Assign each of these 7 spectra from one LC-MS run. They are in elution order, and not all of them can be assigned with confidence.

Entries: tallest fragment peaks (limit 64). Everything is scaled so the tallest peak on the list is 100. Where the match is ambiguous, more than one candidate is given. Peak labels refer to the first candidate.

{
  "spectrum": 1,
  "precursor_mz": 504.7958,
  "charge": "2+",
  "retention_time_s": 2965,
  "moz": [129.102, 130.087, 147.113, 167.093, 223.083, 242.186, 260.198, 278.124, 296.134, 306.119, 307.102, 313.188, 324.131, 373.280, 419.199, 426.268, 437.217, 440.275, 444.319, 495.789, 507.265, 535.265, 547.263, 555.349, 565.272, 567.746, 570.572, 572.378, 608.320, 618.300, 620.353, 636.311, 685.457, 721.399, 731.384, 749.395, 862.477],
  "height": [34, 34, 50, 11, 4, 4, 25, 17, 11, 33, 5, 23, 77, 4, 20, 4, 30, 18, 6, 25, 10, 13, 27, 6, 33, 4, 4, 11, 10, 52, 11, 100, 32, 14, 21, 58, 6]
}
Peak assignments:
129.102	y1-H2O+
130.087	y1-NH3+
147.113	y1+
242.186	y2-H2O+
260.198	y2+
296.134	a2+
306.119	b2-H2O+
313.188	internal IQA
324.131	b2+
373.280	y3+
419.199	b3-H2O+
426.268	internal IQAL
437.217	b3+
440.275	y7++
444.319	y4+
495.789	p-H2O++
507.265	internal H(+57.02)IQA
547.263	b4-H2O+
555.349	y5-NH3+
565.272	b4+
572.378	y5+
608.320	a5+
618.300	b5-H2O+
636.311	b5+
685.457	y6+
721.399	a6+
731.384	b6-H2O+
749.395	b6+
862.477	b7+
Candidate: EH(+57.02)IQALLK
Estimated probability: 0.55
Next best: (+57.02)-EHIQALLK, probability 0.20

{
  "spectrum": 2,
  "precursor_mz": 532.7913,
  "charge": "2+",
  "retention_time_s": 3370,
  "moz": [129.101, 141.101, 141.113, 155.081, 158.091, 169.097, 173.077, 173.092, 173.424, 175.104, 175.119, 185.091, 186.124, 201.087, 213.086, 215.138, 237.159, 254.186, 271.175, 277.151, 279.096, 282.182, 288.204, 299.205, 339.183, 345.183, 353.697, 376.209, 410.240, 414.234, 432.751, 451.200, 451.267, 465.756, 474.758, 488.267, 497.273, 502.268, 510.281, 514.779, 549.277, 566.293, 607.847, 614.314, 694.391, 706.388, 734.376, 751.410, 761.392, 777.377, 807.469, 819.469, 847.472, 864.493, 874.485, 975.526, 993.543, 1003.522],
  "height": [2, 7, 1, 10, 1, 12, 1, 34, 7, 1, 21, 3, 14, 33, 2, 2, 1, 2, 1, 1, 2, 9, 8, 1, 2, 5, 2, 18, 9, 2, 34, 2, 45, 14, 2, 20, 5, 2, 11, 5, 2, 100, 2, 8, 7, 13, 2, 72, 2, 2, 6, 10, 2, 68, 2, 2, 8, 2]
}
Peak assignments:
158.091	y1-NH3+
173.092	a2+
175.119	y1+
201.087	b2+
271.175	y2-NH3+
279.096	internal DY
288.204	y2+
299.205	internal LK(+57.02)
376.209	y5++
414.234	internal LK(+57.02)D
432.751	y6++
451.267	y3+
488.267	y7-H2O++
497.273	y7++
566.293	y4+
614.314	b5+
734.376	y5-NH3+
751.410	y5+
777.377	b6+
847.472	y6-NH3+
864.493	y6+
975.526	y7-H2O+
993.543	y7+
Candidate: AELK(+57.02)DYLR
Estimated probability: 0.75

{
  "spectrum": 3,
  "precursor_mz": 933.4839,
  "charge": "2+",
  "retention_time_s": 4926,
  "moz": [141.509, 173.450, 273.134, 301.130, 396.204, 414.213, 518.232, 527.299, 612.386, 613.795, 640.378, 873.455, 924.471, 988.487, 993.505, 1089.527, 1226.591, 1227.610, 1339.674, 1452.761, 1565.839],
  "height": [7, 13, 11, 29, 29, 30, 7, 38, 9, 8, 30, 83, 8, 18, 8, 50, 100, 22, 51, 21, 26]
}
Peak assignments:
273.134	a2+
301.130	b2+
396.204	b3-H2O+
414.213	b3+
518.232	y4-NH3+
527.299	b4+
612.386	a5+
613.795	y11++
640.378	b5+
873.455	y8+
924.471	p-H2O++
988.487	y9+
993.505	b8+
1089.527	y10+
1226.591	y11+
1339.674	y12+
1452.761	y13+
1565.839	y14+
Candidate: HYLLLHTDGPLASSWR
Estimated probability: 0.90
Chemical formula: C86H128N24O23

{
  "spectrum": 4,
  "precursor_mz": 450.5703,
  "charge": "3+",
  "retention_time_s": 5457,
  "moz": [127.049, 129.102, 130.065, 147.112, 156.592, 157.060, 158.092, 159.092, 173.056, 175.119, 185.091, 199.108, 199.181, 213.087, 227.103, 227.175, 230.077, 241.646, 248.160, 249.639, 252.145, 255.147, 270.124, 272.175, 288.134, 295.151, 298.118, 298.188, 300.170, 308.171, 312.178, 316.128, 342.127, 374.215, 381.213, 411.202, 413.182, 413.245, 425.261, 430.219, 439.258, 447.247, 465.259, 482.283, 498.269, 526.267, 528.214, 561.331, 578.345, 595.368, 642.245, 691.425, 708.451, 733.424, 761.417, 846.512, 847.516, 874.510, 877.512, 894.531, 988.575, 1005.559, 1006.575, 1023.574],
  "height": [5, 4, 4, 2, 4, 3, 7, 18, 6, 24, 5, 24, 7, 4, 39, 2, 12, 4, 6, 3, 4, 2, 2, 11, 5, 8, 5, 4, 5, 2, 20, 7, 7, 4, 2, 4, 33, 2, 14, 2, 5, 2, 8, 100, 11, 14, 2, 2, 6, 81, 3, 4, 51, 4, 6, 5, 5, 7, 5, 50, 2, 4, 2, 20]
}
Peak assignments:
156.592	y2++
158.092	y1-NH3+
159.092	imm W
173.056	internal GD
175.119	y1+
185.091	internal DP-CO
199.108	internal PE-CO
199.181	internal LL-CO
213.087	internal DP
227.103	internal PE
227.175	internal LL
230.077	b3+
241.646	y4++
272.175	internal WL-CO
288.134	internal EW-CO
295.151	y2-NH3+
298.118	internal EW-H2O
298.188	y5++
300.170	internal WL
308.171	internal GLH
312.178	y2+
316.128	internal EW
342.127	internal DPE
374.215	y9+++
413.182	internal PEW
425.261	y3+
439.258	y7-NH3++
465.259	y4-NH3+
482.283	y4+
526.267	internal PEWL
578.345	y5-NH3+
595.368	y5+
642.245	b6+
691.425	y6-NH3+
708.451	y6+
877.512	y7-NH3+
894.531	y7+
1005.559	y8-H2O+
1023.574	y8+
Candidate: GGDPEWLLGLHR
Estimated probability: 0.99
Chemical formula: C61H92N18O17

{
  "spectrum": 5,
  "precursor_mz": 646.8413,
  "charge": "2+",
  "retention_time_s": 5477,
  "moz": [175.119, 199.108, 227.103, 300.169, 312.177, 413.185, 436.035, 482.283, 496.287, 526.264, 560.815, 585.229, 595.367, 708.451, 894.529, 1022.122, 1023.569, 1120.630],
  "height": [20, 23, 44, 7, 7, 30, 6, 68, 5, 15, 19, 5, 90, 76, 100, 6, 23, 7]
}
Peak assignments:
175.119	y1+
199.108	internal PE-CO
227.103	internal PE
300.169	internal WL
312.177	y2+
482.283	y4+
526.264	internal PEWL
560.815	y9++
585.229	b5+
595.367	y5+
708.451	y6+
894.529	y7+
1023.569	y8+
1120.630	y9+
Candidate: GDPEWLLGLHR
Estimated probability: 0.99
Chemical formula: C59H89N17O16

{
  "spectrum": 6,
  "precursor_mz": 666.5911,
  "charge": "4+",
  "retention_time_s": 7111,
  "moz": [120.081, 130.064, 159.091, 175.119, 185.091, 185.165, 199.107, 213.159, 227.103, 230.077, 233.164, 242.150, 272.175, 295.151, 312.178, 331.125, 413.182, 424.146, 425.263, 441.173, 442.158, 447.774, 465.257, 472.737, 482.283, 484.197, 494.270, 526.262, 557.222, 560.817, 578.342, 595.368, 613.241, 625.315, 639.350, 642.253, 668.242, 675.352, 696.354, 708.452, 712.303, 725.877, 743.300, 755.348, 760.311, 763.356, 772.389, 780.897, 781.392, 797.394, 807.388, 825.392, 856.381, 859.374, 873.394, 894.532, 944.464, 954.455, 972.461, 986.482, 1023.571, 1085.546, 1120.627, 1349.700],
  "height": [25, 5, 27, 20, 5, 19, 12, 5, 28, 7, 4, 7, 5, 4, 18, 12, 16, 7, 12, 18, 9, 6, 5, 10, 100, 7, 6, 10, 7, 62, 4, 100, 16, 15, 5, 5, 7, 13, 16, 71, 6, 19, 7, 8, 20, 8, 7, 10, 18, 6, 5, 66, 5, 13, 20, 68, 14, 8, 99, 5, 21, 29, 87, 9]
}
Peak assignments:
120.081	imm F
159.091	imm W
175.119	y1+
185.165	a2+
199.107	internal PE-CO
213.159	b2+
227.103	internal PE
230.077	internal GGD
242.150	internal LQ
295.151	y2-NH3+
312.178	y2+
331.125	internal TGGD
413.182	internal PEW
425.263	y3+
447.774	y7++
465.257	y4-NH3+
482.283	y4+
494.270	b5+
560.817	y9++
578.342	y5-NH3+
595.368	y5+
625.315	b6+
639.350	internal PEWLL
675.352	y12++
696.354	b7+
708.452	y6+
725.877	y13++
763.356	b15-H2O++
780.897	y14-H2O++
781.392	y14-NH3++
797.394	a8+
807.388	b8-H2O+
825.392	b8+
894.532	y7+
944.464	a9+
954.455	b9-H2O+
972.461	b9+
1023.571	y8+
1085.546	b10+
1120.627	y9+
1349.700	y12+
Candidate: LVGSHMAEFLQTGGDPEWLLGLHR
Estimated probability: 0.99
Chemical formula: C120H183N33O34S

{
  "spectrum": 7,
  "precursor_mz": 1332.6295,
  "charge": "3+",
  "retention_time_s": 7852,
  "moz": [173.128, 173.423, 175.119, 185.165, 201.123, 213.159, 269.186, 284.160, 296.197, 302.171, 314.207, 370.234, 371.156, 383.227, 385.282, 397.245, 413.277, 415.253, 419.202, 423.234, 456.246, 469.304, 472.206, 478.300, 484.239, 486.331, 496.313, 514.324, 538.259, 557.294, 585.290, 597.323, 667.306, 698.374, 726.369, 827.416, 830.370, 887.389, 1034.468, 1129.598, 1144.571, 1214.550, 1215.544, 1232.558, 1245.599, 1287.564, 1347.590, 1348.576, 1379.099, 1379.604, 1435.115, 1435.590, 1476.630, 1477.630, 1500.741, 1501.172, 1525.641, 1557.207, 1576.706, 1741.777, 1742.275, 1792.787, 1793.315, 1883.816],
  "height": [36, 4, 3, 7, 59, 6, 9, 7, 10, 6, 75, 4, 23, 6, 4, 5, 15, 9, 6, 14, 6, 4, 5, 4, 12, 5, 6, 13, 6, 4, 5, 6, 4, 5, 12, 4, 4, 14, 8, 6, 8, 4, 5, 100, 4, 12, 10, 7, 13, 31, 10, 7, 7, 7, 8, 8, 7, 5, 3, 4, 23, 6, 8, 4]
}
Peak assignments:
173.128	a2+
175.119	y1+
185.165	internal LV-CO
201.123	b2+
213.159	internal LV
296.197	b3-H2O+
314.207	b3+
371.156	internal PSAD
385.282	a4+
413.277	b4+
419.202	internal PSPH
423.234	y3+
484.239	internal PSADI
486.331	a5+
496.313	b5-H2O+
514.324	b5+
538.259	y4+
597.323	internal PSADIL
667.306	y5+
830.370	y6+
887.389	y7+
1034.468	y8+
1214.550	y10-H2O+
1215.544	y10-NH3+
1232.558	y10+
1347.590	y11+
1379.099	y23++
1379.604	y23++ iso1
1435.115	y24-NH3++
1476.630	y12+
1477.630	y12+ iso1
1741.777	y30++
Candidate: SLLVTPSADILEPSPHPDMLC(+57.02)FVEDPTFGYEDFTR
Estimated probability: 0.90
Chemical formula: C180H267N41O58S2

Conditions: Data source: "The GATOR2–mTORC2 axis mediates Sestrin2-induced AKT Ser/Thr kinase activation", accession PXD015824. The sample was obtained from Homo sapiens. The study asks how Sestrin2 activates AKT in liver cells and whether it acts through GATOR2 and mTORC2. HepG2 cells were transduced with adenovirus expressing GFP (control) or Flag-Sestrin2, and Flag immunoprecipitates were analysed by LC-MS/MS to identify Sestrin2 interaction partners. Sample conditions: strain: HepG2; material: cell lysate; extract: anti-Flag pull-down; time: 24 h after adenovirus. The digestion used trypsin. Mass spectrometer: Orbitrap Fusion. Fragmentation method: HCD.